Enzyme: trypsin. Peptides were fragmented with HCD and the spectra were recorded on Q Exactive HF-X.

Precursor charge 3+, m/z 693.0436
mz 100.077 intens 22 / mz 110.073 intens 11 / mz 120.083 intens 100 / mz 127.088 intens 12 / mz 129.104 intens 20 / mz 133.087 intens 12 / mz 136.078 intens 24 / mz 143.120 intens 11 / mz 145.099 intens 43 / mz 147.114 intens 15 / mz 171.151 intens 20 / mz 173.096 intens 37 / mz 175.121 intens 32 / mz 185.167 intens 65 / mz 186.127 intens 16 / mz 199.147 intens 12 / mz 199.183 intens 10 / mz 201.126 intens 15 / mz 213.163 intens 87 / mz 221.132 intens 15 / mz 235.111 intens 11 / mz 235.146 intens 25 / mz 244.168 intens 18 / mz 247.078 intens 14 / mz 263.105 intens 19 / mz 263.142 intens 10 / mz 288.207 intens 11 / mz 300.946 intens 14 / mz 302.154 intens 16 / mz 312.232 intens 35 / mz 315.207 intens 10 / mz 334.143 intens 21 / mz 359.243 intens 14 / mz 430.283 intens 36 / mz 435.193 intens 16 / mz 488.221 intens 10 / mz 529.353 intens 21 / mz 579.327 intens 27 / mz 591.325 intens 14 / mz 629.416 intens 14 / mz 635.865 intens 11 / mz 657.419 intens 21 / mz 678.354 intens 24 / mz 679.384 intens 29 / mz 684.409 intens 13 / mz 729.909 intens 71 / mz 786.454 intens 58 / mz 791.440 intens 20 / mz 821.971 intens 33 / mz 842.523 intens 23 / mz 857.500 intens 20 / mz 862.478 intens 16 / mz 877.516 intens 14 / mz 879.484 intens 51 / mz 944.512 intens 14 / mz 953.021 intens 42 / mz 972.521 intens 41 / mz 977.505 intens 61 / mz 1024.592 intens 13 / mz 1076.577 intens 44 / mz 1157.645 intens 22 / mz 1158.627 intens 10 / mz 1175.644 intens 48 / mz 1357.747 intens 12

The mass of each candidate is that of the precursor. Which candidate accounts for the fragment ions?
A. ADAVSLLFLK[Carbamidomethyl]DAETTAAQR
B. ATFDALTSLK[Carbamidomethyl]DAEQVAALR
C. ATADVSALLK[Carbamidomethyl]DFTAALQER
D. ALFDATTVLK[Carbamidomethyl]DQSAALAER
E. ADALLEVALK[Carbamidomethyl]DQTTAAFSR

Answer: B, ATFDALTSLK[Carbamidomethyl]DAEQVAALR. b and y ions matched: 1 for A, 17 for B, 2 for C, 4 for D and 1 for E.

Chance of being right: 0.90
Fragment assignments: 120.083 = imm F; 145.099 = a2; 173.096 = b2; 175.121 = y1; 201.126 = int SL; 235.111 = int FD-CO; 263.105 = int FD; 288.207 = y2; 302.154 = b3-H2O; 334.143 = int FDA; 359.243 = y3; 430.283 = y4; 435.193 = b4; 488.221 = b5-H2O; 529.353 = y5; 579.327 = y10^2; 635.865 = y11^2; 657.419 = y6; 679.384 = y12^2; 729.909 = y13^2; 786.454 = y7; 821.971 = y15^2; 857.500 = y8; 879.484 = y16^2; 944.512 = y17-NH3^2; 953.021 = y17^2; 972.521 = y9; 1157.645 = y10